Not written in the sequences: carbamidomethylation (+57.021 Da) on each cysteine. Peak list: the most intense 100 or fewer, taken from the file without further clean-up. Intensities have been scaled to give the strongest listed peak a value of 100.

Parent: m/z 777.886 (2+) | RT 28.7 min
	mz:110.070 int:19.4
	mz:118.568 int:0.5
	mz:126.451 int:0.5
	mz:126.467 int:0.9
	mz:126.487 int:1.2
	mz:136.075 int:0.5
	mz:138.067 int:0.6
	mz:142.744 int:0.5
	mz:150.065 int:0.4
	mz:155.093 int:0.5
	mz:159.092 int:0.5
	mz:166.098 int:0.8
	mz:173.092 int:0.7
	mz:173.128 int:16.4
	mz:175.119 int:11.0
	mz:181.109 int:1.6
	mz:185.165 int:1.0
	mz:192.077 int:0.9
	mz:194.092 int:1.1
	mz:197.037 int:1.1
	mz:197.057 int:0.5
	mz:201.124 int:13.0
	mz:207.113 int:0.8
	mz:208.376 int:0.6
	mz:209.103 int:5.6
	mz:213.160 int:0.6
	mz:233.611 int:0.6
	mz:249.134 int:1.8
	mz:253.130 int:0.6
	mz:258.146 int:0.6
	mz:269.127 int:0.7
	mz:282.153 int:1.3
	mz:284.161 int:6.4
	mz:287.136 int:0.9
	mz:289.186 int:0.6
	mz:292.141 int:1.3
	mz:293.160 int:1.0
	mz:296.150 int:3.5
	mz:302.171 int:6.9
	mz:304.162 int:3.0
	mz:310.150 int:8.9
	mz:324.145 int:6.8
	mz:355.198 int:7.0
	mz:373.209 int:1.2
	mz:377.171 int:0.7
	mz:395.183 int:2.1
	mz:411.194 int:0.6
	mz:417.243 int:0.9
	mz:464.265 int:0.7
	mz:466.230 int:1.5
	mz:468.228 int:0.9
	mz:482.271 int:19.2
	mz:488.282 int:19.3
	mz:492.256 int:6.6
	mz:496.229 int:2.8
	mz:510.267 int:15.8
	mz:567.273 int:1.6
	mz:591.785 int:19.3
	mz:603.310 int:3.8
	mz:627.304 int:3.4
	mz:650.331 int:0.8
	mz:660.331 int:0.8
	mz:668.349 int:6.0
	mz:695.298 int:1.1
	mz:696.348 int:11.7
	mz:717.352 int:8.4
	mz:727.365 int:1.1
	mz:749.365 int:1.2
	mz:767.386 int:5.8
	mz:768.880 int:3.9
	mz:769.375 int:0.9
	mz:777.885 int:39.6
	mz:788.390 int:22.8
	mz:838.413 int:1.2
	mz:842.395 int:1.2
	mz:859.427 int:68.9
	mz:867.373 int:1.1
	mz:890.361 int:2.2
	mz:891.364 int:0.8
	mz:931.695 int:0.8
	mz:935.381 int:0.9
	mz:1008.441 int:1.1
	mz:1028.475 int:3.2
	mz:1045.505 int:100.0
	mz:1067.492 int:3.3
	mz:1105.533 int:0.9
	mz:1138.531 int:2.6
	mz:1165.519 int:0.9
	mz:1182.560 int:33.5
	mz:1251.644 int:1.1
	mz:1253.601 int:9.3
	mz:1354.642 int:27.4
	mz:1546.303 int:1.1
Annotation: 175.119 y1, 304.162 y2, 417.243 y3, 488.282 y4, 603.310 y5, 717.352 y6, 788.390 y7, 859.427 y8, 1045.505 y9, 1182.560 y10, 591.785 y10++, 1253.601 y11, 627.304 y11++, 1354.642 y12, 727.365 y13++, 201.124 b2, 302.171 b3, 373.209 b4, 510.267 b5, 696.348 b6, 767.386 b7, 838.413 b8, 1067.492 b10, 1138.531 b11, 287.136 y2-NH3, 842.395 y8-NH3, 1028.475 y9-NH3, 284.161 b3-H2O, 355.198 b4-H2O, 492.256 b5-H2O, 173.128 a2, 482.271 a5, 668.349 a6, 768.880 p-H2O++, 777.885 p++, 173.092 internal TA, 181.109 internal AH-CO, 209.103 internal AH, 292.141 internal TAH-H2O, 296.150 internal HW-CO, 310.150 internal TAH, 324.145 internal HW, 395.183 internal AHW, 496.229 internal TAHW, 110.070 Imm-H, 159.092 Imm-W
Candidate: TVTAHWAANDAIER
Confidence: very strong, 99%
Modifications: none
Chemical formula: C67H103N21O22
Calculated mass: 1553.7587 Da
Intensity explained: 93%
Protein: methylmalonate-semialdehyde dehydrogenase (CoA acylating) (SMACR_04851, A0A8S8ZY10)
Residues: 563-576
Order not shown by the fragments: none

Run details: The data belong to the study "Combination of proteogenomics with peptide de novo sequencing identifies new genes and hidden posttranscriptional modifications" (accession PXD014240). Taxonomy: Sordaria macrospora. Proteolysis: trypsin.